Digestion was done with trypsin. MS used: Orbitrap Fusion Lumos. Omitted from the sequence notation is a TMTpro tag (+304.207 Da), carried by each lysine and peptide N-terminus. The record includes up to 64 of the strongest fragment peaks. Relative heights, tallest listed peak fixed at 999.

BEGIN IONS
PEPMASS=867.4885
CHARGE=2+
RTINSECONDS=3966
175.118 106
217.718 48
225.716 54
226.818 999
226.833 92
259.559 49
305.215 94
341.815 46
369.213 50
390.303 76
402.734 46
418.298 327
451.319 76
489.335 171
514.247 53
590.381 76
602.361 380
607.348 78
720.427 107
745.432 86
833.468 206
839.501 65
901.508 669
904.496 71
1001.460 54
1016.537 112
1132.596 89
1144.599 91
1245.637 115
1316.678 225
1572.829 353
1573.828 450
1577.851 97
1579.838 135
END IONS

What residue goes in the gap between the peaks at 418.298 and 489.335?
The gap amounts to 71.037; the matching residue is alanine (A) at residue mass 71.037.

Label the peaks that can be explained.
901.508 -> y9 | 602.361 -> y6 | 418.298 -> b1 | 1316.678 -> y14 | 833.468 -> b6 | 489.335 -> b2 | 1245.637 -> y13 | 1016.537 -> y10 | 175.118 -> y1 | 305.215 -> cleaved tag | 1144.599 -> y12 | 390.303 -> a1 | 590.381 -> b3 | 904.496 -> b7

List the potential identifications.
1. LATGAN(+0.98)ALDTAAAIR	99%

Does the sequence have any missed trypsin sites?
No site was missed.

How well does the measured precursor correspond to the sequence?
Taking 867.4895 as the calculated m/z, the error equals -1.1 ppm.

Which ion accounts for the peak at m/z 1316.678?
mz=1316.678; ion=y14; description=the last 14 residues (ATGANALDTAAAIR), charge 1+